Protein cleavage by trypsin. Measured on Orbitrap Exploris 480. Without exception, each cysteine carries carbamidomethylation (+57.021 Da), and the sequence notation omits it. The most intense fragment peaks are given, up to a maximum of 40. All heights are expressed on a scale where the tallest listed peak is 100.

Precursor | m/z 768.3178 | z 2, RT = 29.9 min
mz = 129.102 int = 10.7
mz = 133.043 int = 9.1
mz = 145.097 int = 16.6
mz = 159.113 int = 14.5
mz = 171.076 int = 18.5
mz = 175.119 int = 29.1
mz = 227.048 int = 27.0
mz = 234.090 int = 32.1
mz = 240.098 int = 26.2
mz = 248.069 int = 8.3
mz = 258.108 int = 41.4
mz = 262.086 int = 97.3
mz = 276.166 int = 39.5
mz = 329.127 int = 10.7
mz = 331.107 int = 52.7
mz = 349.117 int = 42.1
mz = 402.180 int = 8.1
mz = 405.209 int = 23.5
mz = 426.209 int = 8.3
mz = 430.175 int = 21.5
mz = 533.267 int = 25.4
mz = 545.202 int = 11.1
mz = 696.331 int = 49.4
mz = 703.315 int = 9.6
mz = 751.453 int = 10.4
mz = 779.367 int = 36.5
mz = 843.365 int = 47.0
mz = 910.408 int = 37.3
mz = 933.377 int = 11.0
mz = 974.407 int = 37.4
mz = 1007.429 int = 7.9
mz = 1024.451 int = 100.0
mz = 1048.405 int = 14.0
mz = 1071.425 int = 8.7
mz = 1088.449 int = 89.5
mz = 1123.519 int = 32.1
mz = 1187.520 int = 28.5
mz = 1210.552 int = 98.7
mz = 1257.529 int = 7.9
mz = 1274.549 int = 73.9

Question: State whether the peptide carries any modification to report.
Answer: Yes, the peptide is modified: oxidation on M7.

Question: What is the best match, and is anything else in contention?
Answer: TCSVNMM(ox)YQETR [0.99]

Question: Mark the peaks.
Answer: y1 at 175.119 | y2 at 276.166 | y3 at 405.209 | y4 at 533.267 | y5 at 696.331 | y6 at 843.365 | y7 at 974.407 | y8 at 1088.449 | y9 at 1187.520 | y10 at 1274.549 | b2 at 262.086 | b3 at 349.117 | y6-CH4SO at 779.367 | y7-CH4SO at 910.408 | y8-CH4SO at 1024.451 | y8-NH3 at 1071.425 | y9-CH4SO at 1123.519 | y10-CH4SO at 1210.552 | y10-NH3 at 1257.529 | b3-H2O at 331.107 | b4-H2O at 430.175 | b5-NH3 at 545.202 | a2 at 234.090 | int(QE-H2O) at 240.098 | int(CS) at 248.069 | int(QE) at 258.108 | C(cam) immonium at 133.043

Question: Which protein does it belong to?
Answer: Antithrombin-III (serpinc1, A0A8P4GC31), residues 266 to 277.

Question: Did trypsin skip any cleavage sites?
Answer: No site was missed.

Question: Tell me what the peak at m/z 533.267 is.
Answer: The peak at m/z 533.267 belongs to y4, i.e. the last 4 residues (QETR), charge 1+.